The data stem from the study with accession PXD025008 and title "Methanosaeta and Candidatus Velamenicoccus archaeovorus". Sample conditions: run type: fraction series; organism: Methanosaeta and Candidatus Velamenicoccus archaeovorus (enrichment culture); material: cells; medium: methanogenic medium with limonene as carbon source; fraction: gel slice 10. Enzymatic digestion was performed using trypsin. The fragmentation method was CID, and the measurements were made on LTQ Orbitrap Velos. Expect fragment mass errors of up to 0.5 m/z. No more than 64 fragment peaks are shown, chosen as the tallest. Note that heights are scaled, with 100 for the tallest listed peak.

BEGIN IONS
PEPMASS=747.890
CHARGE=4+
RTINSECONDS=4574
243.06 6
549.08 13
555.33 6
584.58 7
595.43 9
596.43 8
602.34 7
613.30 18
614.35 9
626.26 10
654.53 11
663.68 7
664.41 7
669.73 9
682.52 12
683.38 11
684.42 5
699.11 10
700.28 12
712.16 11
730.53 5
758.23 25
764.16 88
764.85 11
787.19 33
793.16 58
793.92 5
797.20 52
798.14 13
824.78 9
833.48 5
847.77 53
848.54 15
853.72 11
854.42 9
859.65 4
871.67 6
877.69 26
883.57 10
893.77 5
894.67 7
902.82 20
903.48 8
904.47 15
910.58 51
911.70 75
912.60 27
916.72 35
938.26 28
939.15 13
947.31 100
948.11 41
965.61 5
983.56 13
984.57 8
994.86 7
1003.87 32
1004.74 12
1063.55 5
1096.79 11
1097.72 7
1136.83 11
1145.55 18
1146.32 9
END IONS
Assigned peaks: {"243.06": "b2+", "613.30": "b6+", "614.35": "b6+ 13C", "654.53": "y11++", "699.11": "b13++", "700.28": "b7+", "793.16": "y21+++", "797.20": "y14++ or b8+", "833.48": "y7+", "847.77": "y15++", "859.65": "y23+++", "911.70": "y16++", "947.31": "y17++", "983.56": "b9+", "984.57": "b9+ 13C", "1003.87": "y18++", "1063.55": "y9+", "1096.79": "y19++", "1145.55": "y20++"}
Top candidate: IEVASLSPWLAQTVADMLTEGFQEKPK - near certain, 99%
Mods: none
Monoisotopic mass: 2987.5314 Da
Bonds covered: 13 of 26
Precursor neutral mass: 2987.531 Da